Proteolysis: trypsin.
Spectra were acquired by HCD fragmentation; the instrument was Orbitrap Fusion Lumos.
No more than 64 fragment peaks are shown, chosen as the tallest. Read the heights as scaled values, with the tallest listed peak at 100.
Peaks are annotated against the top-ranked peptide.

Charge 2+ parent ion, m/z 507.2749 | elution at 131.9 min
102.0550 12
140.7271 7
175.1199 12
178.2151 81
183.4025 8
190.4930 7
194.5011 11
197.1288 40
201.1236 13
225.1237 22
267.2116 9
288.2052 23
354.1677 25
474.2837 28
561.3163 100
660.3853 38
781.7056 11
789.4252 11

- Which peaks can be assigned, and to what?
  102.0550  immonium E
175.1199  y(1)
197.1288  a(2)
225.1237  b(2)
288.2052  y(2)
354.1677  b(3)
474.2837  y(3)
561.3163  y(4)
660.3853  y(5)
789.4252  y(6)

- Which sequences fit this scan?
  (-17.03)-QIEVSWLR
Probability: 99%

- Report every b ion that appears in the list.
  b2 and b3.

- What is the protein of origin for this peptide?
  Ig-like domain-containing protein (EGK_18625, G7MWV9), residues 290 to 297; the same sequence is also encoded elsewhere (other genes: 6).

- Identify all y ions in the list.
  y1, y2, y3, y4, y5 and y6.